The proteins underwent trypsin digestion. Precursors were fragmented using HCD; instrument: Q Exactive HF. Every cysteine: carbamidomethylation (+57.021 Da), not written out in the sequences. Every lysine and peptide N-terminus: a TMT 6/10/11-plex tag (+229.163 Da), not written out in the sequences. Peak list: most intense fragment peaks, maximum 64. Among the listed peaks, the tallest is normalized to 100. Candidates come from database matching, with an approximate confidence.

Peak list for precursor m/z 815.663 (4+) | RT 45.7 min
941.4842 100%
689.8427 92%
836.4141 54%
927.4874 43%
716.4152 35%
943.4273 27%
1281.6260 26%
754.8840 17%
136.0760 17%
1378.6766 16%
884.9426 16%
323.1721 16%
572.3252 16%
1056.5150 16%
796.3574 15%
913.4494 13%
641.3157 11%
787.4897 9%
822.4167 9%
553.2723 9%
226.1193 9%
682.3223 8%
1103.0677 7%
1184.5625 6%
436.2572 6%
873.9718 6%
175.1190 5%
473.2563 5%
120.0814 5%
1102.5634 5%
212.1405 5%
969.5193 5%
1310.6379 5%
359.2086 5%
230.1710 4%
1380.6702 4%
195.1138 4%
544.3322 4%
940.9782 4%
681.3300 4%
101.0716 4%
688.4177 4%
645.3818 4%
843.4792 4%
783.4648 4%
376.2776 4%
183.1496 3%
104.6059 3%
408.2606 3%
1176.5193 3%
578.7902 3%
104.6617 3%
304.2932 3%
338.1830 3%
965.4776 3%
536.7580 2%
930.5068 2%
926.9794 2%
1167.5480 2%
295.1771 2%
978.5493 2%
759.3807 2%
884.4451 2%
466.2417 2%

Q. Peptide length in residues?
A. It has 26 residues.

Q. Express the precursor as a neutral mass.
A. Multiplying (m/z − 1.00728) by 4 gives a neutral mass of 3258.623 Da.

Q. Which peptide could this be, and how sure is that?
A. ENVPEDSRPPTGYPLPPQIFNESQYR (99%)

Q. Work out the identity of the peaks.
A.
| m/z | ion |
|---|---|
| 941.4842 | b15++ |
| 689.8427 | y11++ |
| 836.4141 | b13++ |
| 943.4273 | y7 |
| 1281.6260 | y10 |
| 754.8840 | b12++ |
| 136.0760 | imm Y |
| 1378.6766 | y11 |
| 884.9426 | b14++ |
| 323.1721 | internal PPQ |
| 572.3252 | b3 |
| 1056.5150 | y8 |
| 796.3574 | y6 |
| 913.4494 | b6 |
| 641.3157 | y10++ |
| 553.2723 | y4 |
| 226.1193 | internal PQ |
| 682.3223 | y5 |
| 1103.0677 | b18++ isotope |
| 1184.5625 | y9 |
| 436.2572 | internal LPPQ |
| 175.1190 | y1 |
| 473.2563 | b2 |
| 120.0814 | imm F |
| 1102.5634 | b18++ |
| 230.1710 | intact tag |
| 195.1138 | internal PP |
| 544.3322 | a3 |
| 681.3300 | y11-NH3++ |
| 101.0716 | imm Q |
| 578.7902 | b8++ |
| 338.1830 | y2 |
| 1167.5480 | y9-NH3 |
| 466.2417 | y3 |

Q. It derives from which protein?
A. SH3 domain-binding glutamic acid-rich-like protein 1 (Sh3bgrl, A0A8I6GHH3), residues 177 to 202; number of other genes with the same peptide: 2.

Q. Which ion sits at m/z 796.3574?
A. Peak at m/z 796.3574, assigned y6: the last 6 residues (NESQYR), charge 1+.

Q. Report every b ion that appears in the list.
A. b2, b3, b6, b8, b12, b13, b14, b15 and b18.

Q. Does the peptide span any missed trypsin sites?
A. No missed sites.